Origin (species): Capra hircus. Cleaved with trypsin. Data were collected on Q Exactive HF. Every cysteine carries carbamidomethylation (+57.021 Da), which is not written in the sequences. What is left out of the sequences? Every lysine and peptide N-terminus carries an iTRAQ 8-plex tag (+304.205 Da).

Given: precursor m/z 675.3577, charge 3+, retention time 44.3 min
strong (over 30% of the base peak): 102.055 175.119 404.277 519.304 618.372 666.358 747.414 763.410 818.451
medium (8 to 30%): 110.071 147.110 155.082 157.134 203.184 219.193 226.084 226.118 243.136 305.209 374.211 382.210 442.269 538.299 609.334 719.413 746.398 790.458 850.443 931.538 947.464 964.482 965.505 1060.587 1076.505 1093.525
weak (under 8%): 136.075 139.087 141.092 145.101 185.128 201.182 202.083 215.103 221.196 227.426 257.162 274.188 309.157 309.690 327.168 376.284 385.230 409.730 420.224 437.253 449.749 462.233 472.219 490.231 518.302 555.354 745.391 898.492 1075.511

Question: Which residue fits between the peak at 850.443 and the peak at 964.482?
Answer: A difference of 114.039 is observed; it matches asparagine (N), residue mass 114.043.

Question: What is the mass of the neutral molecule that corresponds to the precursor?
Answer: The expression (m/z − 1.00728) × 3 evaluates to 2023.051 Da.

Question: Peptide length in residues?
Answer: The peptide is 16 residues long.

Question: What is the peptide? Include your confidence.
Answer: VDVEALENSPGATYVR (confident)

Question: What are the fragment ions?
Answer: E immonium 102.055 | Y immonium 136.075 | PG internal 155.082 | AL-CO internal 157.134 | y1 175.119 | AL internal 185.128 | NS internal 202.083 | DV internal 215.103 | PGA internal 226.118 | LE internal 243.136 | y2-NH3 257.162 | y2 274.188 | PGAT internal 327.168 | a1 376.284 | y7++ 382.210 | b1 404.277 | y3-NH3 420.224 | y3 437.253 | PGATY internal 490.231 | b2 519.304 | y4 538.299 | y5 609.334 | b3 618.372 | y6 666.358 | y7-H2O 745.391 | b4 747.414 | y7 763.410 | a5 790.458 | b5 818.451 | y8 850.443 | b6 931.538 | y9-NH3 947.464 | y9 964.482 | b7 1060.587 | y10-H2O 1075.511 | y10-NH3 1076.505 | y10 1093.525

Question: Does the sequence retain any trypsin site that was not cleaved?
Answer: None were missed.